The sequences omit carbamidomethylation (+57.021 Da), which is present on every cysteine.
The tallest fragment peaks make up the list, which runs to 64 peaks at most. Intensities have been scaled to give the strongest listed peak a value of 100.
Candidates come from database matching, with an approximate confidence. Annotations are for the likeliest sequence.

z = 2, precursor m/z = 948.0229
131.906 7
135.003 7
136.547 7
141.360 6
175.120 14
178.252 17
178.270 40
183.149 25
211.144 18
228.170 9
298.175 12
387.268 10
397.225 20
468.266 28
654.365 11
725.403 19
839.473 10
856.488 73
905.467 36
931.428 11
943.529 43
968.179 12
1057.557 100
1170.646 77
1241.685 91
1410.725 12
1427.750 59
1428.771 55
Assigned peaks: 175.120 is y1, 183.149 is int. PI-CO, 211.144 is int. PI, 298.175 is int. LSP, 387.268 is y3, 397.225 is int. PIW, 654.365 is b6, 725.403 is b7, 839.473 is y8-NH3, 856.488 is y8, 943.529 is y9, 1057.557 is y10, 1170.646 is y11, 1241.685 is y12, 1410.725 is y13-NH3, 1427.750 is y13
Hits:
* GLSPIWAINSPATAEVIR (prob. 0.90)
Mods: none
Elemental formula: C86H139N23O25
Monoisotopic mass: 1894.0312 Da
Precursor mass error: +0.0 ppm
Intensity explained: 72%
Backbone bonds with an ion: 8 of 17
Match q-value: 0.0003
Taxon: Mus musculus

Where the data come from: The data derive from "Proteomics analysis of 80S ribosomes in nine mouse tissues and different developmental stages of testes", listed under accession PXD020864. Taxon: Mus musculus. Sample details: material: liver; time: adult; extract: 80S ribosome (monosome) proteins. For digestion, trypsin was used. MS2 spectra: HCD, acquired on Orbitrap Fusion Lumos.